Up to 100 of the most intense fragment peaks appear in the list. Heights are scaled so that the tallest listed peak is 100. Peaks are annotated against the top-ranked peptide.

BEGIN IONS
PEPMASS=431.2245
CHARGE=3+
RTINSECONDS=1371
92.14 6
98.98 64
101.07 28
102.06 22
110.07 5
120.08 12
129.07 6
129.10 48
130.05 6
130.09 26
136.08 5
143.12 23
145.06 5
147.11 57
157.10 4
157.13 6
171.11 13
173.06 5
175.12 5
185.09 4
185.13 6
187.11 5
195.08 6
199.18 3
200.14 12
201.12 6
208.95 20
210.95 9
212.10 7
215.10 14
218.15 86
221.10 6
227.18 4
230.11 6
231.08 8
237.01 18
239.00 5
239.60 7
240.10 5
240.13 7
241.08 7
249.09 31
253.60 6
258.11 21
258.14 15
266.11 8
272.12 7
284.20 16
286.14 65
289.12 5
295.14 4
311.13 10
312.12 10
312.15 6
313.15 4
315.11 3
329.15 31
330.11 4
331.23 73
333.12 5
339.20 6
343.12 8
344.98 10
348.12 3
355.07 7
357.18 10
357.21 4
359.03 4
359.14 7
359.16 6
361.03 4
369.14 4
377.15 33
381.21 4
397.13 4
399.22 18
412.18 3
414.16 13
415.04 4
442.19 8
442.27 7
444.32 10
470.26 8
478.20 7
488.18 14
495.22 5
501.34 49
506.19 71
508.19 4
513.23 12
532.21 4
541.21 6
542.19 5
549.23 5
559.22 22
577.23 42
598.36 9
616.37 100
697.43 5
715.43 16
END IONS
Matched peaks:
147.11	y1
218.15	y2
331.23	y3
444.32	y4
501.34	y5
616.37	y6
715.43	y7
249.09	b2
377.15	b3
506.19	b4
577.23	b5
129.10	y1-H2O
130.09	y1-NH3
200.14	y2-H2O
201.12	y2-NH3
598.36	y6-H2O
697.43	y7-H2O
185.09	b2-CH4SO
231.08	b2-H2O
313.15	b3-CH4SO
359.14	b3-H2O
442.19	b4-CH4SO
488.18	b4-H2O
513.23	b5-CH4SO
559.22	b5-H2O
221.10	a2
478.20	a4
549.23	a5
143.12	AV-CO internal
145.06	DG-CO internal
157.13	LA-CO internal
171.11	AV internal
173.06	DG internal
185.13	LA internal
187.11	VD-CO internal
199.18	IL-CO internal
212.10	TQ-H2O internal
215.10	VD internal
227.18	IL internal
230.11	TQ internal
240.10	QE-H2O internal
258.11	QE internal
272.12	VDG internal
284.20	GIL internal
286.14	AVD internal
311.13	QEA-H2O internal
329.15	QEA internal
359.16	TQE internal
399.22	DGIL internal
101.07	imm Q
102.06	imm E
Putative peptide: M(ox)TQEAVDGILAK
Confidence: firm, 99%
Elemental formula: C54H94N14O20S
Monoisotopic mass: 1290.6490 Da
Cleavages seen: 10 of 11
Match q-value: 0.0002

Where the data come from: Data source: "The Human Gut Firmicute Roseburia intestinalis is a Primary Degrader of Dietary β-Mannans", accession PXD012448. Species: Roseburia intestinalis L1-82. Proteins were cut into peptides with trypsin. For these measurements the instrument was Q Exactive and fragmentation was done by HCD.